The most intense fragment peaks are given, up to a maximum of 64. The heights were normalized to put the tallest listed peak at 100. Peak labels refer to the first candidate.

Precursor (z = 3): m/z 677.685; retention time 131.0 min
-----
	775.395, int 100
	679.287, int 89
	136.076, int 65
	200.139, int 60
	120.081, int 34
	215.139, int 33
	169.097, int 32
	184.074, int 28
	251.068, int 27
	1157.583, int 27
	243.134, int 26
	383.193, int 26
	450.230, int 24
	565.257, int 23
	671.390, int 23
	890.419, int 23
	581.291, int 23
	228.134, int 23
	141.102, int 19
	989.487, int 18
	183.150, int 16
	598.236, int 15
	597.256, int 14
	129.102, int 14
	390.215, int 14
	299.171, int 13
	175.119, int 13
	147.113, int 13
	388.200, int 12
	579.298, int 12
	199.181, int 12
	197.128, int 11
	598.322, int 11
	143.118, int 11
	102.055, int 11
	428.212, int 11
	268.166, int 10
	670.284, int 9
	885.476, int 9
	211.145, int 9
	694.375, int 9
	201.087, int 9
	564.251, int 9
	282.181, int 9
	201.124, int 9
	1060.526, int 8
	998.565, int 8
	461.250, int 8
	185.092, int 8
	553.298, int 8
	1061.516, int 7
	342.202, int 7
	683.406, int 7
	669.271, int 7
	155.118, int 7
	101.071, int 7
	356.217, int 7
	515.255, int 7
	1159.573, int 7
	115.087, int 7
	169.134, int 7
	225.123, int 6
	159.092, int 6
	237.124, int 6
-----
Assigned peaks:
m/z 175.119: y1 +R
m/z 450.230: y4 +STS
m/z 565.257: y5 +D
m/z 775.395: y7 +PL
m/z 388.200: y7^2
m/z 890.419: y8 +D
m/z 989.487: y9 +V
m/z 1060.526: y10 +A
m/z 1157.583: y11 +P
m/z 579.298: y11^2
m/z 228.134: b2 +[+57.0215]-GI
m/z 299.171: b3 +A
m/z 428.212: b4 +E
m/z 598.322: b6 +LG
m/z 200.139: a2
m/z 268.166: PAV internal
m/z 383.193: PAVD internal
m/z 102.055: E immonium
m/z 136.076: Y immonium
Likeliest peptide: [+57.0215]-GIAELGIYPAVDPLDSTSR
Conf.: 70%
Neutral mass: 2030.033 Da

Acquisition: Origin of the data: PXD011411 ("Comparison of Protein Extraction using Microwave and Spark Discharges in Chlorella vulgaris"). The sample was prepared from Chlorella vulgaris. Recorded for this sample: material: whole cells; treatment: spark discharge; extract: pellet; time: directly processed. The proteins were cleaved with trypsin. Instrument = Q Exactive; fragmentation = HCD.